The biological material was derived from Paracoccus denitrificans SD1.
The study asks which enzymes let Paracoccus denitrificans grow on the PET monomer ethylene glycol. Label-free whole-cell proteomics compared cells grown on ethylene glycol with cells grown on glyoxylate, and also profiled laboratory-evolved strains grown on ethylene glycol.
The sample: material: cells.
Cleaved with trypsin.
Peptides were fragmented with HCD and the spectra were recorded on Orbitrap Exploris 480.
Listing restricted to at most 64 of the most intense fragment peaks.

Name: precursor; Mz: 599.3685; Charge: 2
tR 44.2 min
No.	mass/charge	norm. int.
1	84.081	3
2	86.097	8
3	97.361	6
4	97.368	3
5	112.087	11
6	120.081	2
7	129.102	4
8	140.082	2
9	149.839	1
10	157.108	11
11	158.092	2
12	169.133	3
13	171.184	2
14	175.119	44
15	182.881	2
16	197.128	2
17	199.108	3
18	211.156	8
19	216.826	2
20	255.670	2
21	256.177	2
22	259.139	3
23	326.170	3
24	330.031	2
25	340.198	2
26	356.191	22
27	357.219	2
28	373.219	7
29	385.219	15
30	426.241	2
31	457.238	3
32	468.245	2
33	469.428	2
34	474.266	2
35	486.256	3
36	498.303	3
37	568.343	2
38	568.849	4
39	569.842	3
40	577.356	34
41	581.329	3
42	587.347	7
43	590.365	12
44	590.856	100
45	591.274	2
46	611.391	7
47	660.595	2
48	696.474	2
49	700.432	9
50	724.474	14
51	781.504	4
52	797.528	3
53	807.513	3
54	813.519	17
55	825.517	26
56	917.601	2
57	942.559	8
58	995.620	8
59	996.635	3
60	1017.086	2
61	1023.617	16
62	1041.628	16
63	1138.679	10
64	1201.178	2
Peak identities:
mz,ion
175.12,y1
373.22,y3
474.27,y4
587.35,y5
700.43,y6
813.52,y7
942.56,y8
1041.63,y9
256.18,b2
385.22,b3
498.30,b4
611.39,b5
724.47,b6
825.52,b7
1023.62,b9
157.11,y1-H2O
158.09,y1-NH3
259.14,y2-NH3
356.19,y3-NH3
457.24,y4-NH3
807.51,b7-H2O
696.47,a6
797.53,a7
995.62,a9
590.37,p-H2O²⁺
590.86,p-NH3²⁺
199.11,internal TP
86.10,Imm-L/I
112.09,Imm-R-NH3
Proposed sequence: RVEILITPTR
Assignment confidence: near certain
PTMs: none; Calculated monoisotopic mass: 1196.7241 Da; Backbone bonds with an ion: 8 of 9; Observed mass: 1196.722 Da; Residues the ladder does not order: P8-T9